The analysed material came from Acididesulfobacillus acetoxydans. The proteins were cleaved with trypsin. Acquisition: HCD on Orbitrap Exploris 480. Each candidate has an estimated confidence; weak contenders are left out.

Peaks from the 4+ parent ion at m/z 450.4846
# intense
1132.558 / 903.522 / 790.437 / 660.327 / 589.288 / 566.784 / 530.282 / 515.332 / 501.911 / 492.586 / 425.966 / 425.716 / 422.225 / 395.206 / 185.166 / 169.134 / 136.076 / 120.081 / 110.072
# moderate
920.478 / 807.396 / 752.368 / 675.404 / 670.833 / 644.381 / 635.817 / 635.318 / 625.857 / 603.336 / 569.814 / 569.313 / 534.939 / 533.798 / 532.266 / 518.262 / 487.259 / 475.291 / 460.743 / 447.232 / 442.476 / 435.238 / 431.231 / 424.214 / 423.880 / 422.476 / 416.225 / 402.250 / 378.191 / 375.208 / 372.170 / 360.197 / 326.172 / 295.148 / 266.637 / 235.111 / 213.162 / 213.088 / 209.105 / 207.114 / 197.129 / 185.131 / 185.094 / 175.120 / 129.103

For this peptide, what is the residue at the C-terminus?
The residue is arginine (R).

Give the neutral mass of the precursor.
A neutral mass of 1797.909 Da follows from (m/z − 1.00728) × 4.

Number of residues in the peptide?
Peptide length = 16 residues.

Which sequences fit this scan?
- VPVYAHPDLFAGHYGR | 99%

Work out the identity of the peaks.
175.12: y1; 395.21: y3; 532.27: y4; 266.64: y4++; 589.29: y5; 295.15: y5++; 660.33: y6; 807.40: y7; 920.48: y8; 460.74: y8++; 518.26: y9++; 1132.56: y10; 566.78: y10++; 378.19: y10+++; 635.32: y11++; 423.88: y11+++; 670.83: y12++; 752.37: y13++; 501.91: y13+++; 534.94: y14+++; 425.72: y15++++; 197.13: b2; 169.13: a2; 185.09: int. PD-CO; 207.11: int. YA-CO; 209.11: int. AH; 213.09: int. PD; 235.11: int. YA; 326.17: int. PDL; 360.20: int. PVY; 372.17: int. YAH; 431.23: int. PVYA; 110.07: imm(H); 120.08: imm(F); 136.08: imm(Y); 424.21: y11+++ 13C; 425.97: y15++++ 13C; 635.82: y11++ 13C
Further peaks fit a co-eluting peptide: VLAYLDTVEKAK (3+, m/z 450.60): 213.16: b2; 475.29: y4; 675.40: y6; 790.44: y7; 903.52: y8